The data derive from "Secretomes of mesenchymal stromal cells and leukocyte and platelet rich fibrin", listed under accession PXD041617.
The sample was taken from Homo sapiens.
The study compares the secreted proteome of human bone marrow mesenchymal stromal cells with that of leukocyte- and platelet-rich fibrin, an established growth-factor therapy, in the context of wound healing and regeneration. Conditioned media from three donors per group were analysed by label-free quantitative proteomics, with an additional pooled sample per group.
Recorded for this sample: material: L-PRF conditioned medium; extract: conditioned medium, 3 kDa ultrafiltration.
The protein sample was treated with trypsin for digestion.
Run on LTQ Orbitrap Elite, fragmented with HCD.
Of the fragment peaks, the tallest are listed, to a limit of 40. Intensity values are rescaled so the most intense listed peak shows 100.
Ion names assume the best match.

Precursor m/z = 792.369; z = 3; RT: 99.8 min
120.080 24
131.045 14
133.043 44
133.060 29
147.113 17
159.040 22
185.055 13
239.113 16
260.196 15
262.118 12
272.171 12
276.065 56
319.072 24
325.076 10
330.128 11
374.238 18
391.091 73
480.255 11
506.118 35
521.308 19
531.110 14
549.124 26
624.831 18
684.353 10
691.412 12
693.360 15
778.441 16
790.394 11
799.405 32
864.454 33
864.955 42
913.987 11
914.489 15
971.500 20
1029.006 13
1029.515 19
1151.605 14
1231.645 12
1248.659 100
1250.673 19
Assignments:
1248.66: y12
391.09: internal C[Carbamidomethyl]DD
276.07: internal C[Carbamidomethyl]D
133.04: imm(C(cam))
864.96: y16++ isotope
864.45: y16++
799.41: y15-NH3++
549.12: b4
319.07: b2
120.08: imm(F)
159.04: b1
971.50: y18++
521.31: y4
1029.52: y19++ isotope
624.83: y12++
374.24: y3
147.11: y1
239.11: internal TH
778.44: y7
260.20: y2
914.49: y17++ isotope
693.36: y13++
1151.61: y11
131.05: a1
531.11: b4-H2O
1029.01: y19++
262.12: internal FN
691.41: y6
1231.65: y12-NH3
913.99: y17++
480.26: internal LQTH
330.13: internal DDV
684.35: y13-H2O++
Peptide: [Carbamyl]-DC[Carbamidomethyl]DDVLQTHPSGTQSGIFNIK
P(correct): 70%
Precursor neutral mass: 2374.085 Da